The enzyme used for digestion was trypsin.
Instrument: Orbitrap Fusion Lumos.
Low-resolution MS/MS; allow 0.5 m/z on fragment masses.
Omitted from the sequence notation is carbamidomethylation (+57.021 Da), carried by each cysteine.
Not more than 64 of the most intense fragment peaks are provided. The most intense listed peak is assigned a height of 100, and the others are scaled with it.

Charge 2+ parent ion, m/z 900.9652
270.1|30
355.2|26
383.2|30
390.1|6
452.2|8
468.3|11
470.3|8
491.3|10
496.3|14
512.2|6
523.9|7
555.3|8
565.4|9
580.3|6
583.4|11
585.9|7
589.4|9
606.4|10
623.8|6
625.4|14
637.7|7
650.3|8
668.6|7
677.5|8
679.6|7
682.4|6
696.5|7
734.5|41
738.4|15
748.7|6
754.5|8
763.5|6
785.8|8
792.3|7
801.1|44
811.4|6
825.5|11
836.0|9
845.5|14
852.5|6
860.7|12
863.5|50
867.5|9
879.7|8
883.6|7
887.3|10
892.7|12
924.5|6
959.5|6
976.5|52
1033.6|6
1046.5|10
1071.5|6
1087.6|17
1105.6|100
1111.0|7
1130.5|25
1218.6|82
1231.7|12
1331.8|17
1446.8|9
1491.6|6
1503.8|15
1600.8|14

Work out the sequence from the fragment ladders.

A precursor at m/z 900.9652 with charge 2+ means a neutral mass of 1799.916 Da.

y ladder as read from the C-terminus, with water plus a proton (19.018) as the base:
y 491.3: +472.3 = an unassigned stretch
y 606.4: +115.1 = D
y 677.5: +71.1 = A
y 734.5: +57.0 = G
y 863.5: +129.0 = E
y 976.5: +113.0 = L/I
y 1105.6: +129.1 = E
y 1218.6: +113.0 = L/I
y 1331.8: +113.2 = L/I
y 1446.8: +115.0 = D
y 1503.8: +57.0 = G
y 1600.8: +97.0 = P
Intact peptide (MH+) less the final y ion: 200.1 = a gap, perhaps A + E, or L/I + S, or T + V

b series, read from the N-terminus, beginning at a proton (1.007):
b 355.2: +354.2 = an unassigned stretch
b 470.3: +115.1 = D
b 583.4: +113.1 = L/I
b 696.5: +113.1 = L/I
b 825.5: +129.0 = E

The steps fix <gap 200.1>PGDLLELEGAD<gap 472.3>, where a mass stands for residues that they leave open. Leu and Ile weigh the same, so both are written L.

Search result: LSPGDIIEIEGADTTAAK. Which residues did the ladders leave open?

200.1 Da is LS, whose residues add up to 200.116.
472.3 Da is TTAAK, whose residues add up to 472.265.
Peptide mass: 1799.915 Da (calculated).

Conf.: 99%
Fragment annotation: y5 491.3, y6 606.4, y7 677.5, y8 734.5, y9 863.5, y10 976.5, y11 1105.6, y12 1218.6, y13 1331.8, y14 1446.8, y15 1503.8, y16 1600.8, y16++ 801.1, b4 355.2, b5 470.3, b6 583.4, b7 696.5, b8 825.5, y6-NH3 589.4, y9-H2O 845.5, y10-NH3 959.5, y11-H2O 1087.6, b5-H2O 452.2, b6-H2O 565.4, a3 270.1, a6 555.3